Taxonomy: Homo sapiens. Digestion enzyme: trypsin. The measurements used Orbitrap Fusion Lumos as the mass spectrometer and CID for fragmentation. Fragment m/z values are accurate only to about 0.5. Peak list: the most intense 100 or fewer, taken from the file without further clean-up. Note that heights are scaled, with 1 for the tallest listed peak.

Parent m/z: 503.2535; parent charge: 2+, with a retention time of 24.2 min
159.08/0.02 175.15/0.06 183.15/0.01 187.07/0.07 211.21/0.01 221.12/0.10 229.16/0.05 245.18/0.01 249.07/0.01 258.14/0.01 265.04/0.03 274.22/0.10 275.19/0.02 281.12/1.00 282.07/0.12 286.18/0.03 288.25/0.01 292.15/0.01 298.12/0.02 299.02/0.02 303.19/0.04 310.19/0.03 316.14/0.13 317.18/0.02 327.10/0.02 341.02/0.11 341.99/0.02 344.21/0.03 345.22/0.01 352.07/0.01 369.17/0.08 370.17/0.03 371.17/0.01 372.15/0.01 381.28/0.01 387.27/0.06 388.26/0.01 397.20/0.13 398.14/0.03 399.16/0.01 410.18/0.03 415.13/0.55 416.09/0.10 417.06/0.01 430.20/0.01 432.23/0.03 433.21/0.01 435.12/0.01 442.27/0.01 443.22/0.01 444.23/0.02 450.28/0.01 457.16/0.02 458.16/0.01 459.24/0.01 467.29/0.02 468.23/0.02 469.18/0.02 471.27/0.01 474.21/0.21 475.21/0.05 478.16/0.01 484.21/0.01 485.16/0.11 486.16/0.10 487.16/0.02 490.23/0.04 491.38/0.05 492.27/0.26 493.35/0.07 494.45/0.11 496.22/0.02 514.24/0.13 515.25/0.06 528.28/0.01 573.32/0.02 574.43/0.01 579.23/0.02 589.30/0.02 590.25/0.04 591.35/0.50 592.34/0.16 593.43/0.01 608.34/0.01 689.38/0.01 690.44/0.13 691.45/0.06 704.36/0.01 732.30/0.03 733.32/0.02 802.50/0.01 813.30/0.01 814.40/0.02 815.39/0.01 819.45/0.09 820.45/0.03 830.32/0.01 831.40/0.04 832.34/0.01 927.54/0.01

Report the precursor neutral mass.
1004.492 Da, calculated as (m/z − 1.00728) × 2.

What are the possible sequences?
ADEVVW(+31.99)VR, high, 90%

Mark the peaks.
y1 at 175.15 | y2 at 274.22 | y3 at 492.27 | y4 at 591.35 | y5 at 690.44 | y6 at 819.45 | b2 at 187.07 | b3 at 316.14 | b4 at 415.13 | b5 at 514.24 | b6 at 732.30 | b7 at 831.40 | y3-18 at 474.21 | y4-18 at 573.32 | b4-18 at 397.20 | a2 at 159.08 | prec-18(2+) at 494.45 | b4-18 isotope at 398.14 | b4 isotope at 416.09 | y3 isotope at 493.35 | b5 isotope at 515.25 | y4 isotope at 592.34 | y5 isotope at 691.45 | b6 isotope at 733.32 | y6 isotope at 820.45 | b7 isotope at 832.34

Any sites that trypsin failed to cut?
None present.